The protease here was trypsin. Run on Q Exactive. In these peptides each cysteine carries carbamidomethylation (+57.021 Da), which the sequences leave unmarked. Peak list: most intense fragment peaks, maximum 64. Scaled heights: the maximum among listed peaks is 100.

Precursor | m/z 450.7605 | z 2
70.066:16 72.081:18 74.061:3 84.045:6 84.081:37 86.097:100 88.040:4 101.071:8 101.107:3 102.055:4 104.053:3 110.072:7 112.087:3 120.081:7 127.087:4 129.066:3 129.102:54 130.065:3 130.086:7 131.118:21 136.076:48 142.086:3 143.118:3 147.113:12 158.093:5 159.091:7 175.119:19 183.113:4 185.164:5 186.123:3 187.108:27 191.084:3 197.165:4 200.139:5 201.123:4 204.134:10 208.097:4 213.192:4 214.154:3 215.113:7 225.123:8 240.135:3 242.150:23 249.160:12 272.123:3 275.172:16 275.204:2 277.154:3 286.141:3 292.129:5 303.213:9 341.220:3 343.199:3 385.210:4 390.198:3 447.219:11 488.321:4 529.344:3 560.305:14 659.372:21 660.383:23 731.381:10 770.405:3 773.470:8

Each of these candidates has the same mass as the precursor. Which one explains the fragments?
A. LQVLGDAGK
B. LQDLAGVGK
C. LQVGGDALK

Which one? A, LQVLGDAGK.

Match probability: 99%
Peak annotations:
| m/z | ion |
|---|---|
| 86.097 | imm. L/I |
| 129.102 | y1-H2O |
| 84.081 | imm. K-NH3 |
| 187.108 | y2-NH3 |
| 242.150 | b2 |
| 659.372 | y7 |
| 72.081 | imm. V |
| 275.172 | y3 |
| 560.305 | y6 |
| 147.113 | y1 |
| 447.219 | y5 |
| 204.134 | y2 |
| 101.071 | imm. Q |
| 225.123 | b2-NH3 |
| 130.086 | y1-NH3 |
| 84.045 | imm. Q-NH3 |
| 385.210 | y8-H2O++ |
| 88.040 | imm. D |
| 286.141 | int LGD |
| 186.123 | y2-H2O |
| 770.405 | y8-NH3 |
| 101.107 | imm. K |
| 214.154 | a2 |
| 341.220 | b3 |
| 129.066 | int AG |
| 390.198 | y4 |